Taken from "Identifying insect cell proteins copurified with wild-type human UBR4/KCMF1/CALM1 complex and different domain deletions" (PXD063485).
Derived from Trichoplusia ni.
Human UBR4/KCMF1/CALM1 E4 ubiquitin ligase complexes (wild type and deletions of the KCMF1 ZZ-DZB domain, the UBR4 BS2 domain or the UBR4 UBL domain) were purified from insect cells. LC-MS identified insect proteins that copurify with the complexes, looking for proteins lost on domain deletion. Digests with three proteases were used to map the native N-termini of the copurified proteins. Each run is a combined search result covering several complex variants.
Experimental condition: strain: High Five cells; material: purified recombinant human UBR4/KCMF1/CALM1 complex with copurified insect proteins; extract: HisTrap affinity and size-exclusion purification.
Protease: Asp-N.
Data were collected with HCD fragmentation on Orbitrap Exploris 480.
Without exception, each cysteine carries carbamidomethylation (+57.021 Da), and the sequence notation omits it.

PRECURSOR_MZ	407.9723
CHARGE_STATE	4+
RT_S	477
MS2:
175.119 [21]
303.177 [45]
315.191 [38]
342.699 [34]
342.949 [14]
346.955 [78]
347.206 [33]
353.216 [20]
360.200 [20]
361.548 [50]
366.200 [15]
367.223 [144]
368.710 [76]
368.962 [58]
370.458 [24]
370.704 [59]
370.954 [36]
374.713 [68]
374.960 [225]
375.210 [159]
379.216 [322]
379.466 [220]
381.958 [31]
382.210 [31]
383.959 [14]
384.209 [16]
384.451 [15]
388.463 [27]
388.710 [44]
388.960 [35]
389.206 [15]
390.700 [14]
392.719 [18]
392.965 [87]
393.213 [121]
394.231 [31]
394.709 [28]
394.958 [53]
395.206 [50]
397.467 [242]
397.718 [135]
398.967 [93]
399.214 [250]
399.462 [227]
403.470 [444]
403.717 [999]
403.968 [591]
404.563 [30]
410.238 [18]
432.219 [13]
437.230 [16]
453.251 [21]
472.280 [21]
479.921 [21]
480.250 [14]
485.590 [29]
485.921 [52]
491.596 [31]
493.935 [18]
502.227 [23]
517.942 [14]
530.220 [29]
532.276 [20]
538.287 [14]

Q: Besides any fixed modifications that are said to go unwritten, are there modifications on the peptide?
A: No reportable modification.

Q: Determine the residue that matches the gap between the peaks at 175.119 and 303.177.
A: For a gap of 128.058, the match is glutamine (Q), with residue mass 128.059.

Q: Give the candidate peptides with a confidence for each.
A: DERERRKAREQR
Probability: 0.99

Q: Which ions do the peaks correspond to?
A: 175.119 y(1), 303.177 y(2), 432.219 y(3), 394.231 y(6)(2+), 472.280 y(7)(2+), 315.191 y(7)(3+), 367.223 y(8)(3+), 410.238 y(9)(3+), 346.955 y(10)(4+), 379.216 y(11)(4+), 530.220 b(4), 485.590 b(11)(3+), 502.227 a(4), 403.470 prec-H2O(4+), 403.717 prec-NH3(4+), 347.206 y(10)(4+)+i, 379.466 y(11)(4+)+i, 403.968 prec-NH3(4+)+i